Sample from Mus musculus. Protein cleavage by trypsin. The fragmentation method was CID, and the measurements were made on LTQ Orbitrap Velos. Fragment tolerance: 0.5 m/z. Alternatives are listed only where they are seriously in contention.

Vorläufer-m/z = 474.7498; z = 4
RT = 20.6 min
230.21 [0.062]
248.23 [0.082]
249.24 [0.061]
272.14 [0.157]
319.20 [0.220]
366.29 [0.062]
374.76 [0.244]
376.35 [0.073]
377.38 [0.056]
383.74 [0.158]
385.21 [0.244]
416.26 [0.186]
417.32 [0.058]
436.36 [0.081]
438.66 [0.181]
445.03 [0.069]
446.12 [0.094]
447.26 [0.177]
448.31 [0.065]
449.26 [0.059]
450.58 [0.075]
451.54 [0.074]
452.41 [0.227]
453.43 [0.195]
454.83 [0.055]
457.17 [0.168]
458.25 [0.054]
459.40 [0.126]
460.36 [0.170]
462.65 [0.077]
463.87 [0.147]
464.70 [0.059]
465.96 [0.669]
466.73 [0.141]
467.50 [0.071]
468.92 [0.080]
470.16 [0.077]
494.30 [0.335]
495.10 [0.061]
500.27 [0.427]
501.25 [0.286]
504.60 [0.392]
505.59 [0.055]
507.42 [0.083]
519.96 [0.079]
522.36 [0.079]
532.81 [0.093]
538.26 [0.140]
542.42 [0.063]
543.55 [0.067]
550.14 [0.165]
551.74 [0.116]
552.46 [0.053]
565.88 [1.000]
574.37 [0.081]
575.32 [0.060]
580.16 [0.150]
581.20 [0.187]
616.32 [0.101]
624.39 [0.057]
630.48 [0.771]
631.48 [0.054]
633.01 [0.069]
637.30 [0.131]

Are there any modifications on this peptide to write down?
Yes. Modification list: a TMT 6/10/11-plex tag on the N-terminus, N-ethylmaleimide on C3 and a TMT 6/10/11-plex tag on K4.

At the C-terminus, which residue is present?
Arginine, written R.

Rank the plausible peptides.
(tmt)-ADC(nem)K(tmt)EEHDIPR, very high, 99%

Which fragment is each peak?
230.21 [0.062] none
248.23 [0.082] none
249.24 [0.061] none
272.14 [0.157] y2
319.20 [0.220] y5++
366.29 [0.062] none
374.76 [0.244] none
376.35 [0.073] none
377.38 [0.056] none
383.74 [0.158] y6++
385.21 [0.244] y3
416.26 [0.186] b2
417.32 [0.058] b2 M+1
436.36 [0.081] none
438.66 [0.181] none
445.03 [0.069] none
446.12 [0.094] none
447.26 [0.177] none
448.31 [0.065] none
449.26 [0.059] none
450.58 [0.075] none
451.54 [0.074] none
452.41 [0.227] none
453.43 [0.195] none
454.83 [0.055] none
457.17 [0.168] none
458.25 [0.054] none
459.40 [0.126] none
460.36 [0.170] none
462.65 [0.077] none
463.87 [0.147] none
464.70 [0.059] none
465.96 [0.669] none
466.73 [0.141] none
467.50 [0.071] none
468.92 [0.080] none
470.16 [0.077] none
494.30 [0.335] y9+++
495.10 [0.061] none
500.27 [0.427] y4
501.25 [0.286] none
504.60 [0.392] b8+++
505.59 [0.055] none
507.42 [0.083] none
519.96 [0.079] none
522.36 [0.079] none
532.81 [0.093] none
538.26 [0.140] none
542.42 [0.063] none
543.55 [0.067] none
550.14 [0.165] none
551.74 [0.116] none
552.46 [0.053] none
565.88 [1.000] b5++
574.37 [0.081] none
575.32 [0.060] none
580.16 [0.150] none
581.20 [0.187] none
616.32 [0.101] a3
624.39 [0.057] none
630.48 [0.771] b6++
631.48 [0.054] none
633.01 [0.069] none
637.30 [0.131] y5

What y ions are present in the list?
y2, y3, y4, y5, y6 and y9.